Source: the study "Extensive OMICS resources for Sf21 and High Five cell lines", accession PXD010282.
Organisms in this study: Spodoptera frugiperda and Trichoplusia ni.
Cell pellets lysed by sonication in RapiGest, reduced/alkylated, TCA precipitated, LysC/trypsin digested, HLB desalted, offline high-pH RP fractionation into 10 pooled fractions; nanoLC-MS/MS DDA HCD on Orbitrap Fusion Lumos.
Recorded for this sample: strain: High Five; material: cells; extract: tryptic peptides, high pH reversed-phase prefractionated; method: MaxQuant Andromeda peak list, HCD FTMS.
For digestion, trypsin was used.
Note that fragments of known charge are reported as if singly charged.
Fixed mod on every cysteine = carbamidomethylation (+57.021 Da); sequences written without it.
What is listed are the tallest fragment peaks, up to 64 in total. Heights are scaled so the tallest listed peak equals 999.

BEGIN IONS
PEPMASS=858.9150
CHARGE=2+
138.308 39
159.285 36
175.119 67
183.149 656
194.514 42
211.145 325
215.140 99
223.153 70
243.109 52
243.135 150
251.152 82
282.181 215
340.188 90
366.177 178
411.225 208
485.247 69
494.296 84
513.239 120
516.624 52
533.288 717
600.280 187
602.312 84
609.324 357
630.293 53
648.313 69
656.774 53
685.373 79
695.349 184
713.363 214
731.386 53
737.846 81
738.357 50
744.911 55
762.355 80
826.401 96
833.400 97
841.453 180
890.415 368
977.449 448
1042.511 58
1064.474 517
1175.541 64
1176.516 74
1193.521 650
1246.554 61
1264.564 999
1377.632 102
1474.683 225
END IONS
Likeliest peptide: LEPIAESSGANN[+0.9840]GAMVR
Probability correct: 99%
Formula: C70H117N21O27S; Precursor mass error: +0.3 ppm; Bonds covered: 12 of 16; Protein match: Nucleoporin SEH1 (LOC113505304, A0A7E5WSG7); Residues: 273-289; Organism: Trichoplusia ni; Order taken from the database: L1-E2, G13-V16
Fragment matches:
m/z 175.119: y1
m/z 183.149: int(PI-CO)
m/z 211.145: int(PI)
m/z 215.140: a2
m/z 243.109: int(GAN)
m/z 243.135: b2
m/z 282.181: int(PIA)
m/z 340.188: b3
m/z 411.225: int(EPIA)
m/z 533.288: y5
m/z 648.313: y6
m/z 737.846: y15++
m/z 762.355: y7
m/z 833.400: y8
m/z 890.415: y9
m/z 977.449: y10
m/z 1064.474: y11
m/z 1176.516: y12-NH3
m/z 1193.521: y12
m/z 1246.554: y13-H2O
m/z 1264.564: y13
m/z 1377.632: y14
m/z 1474.683: y15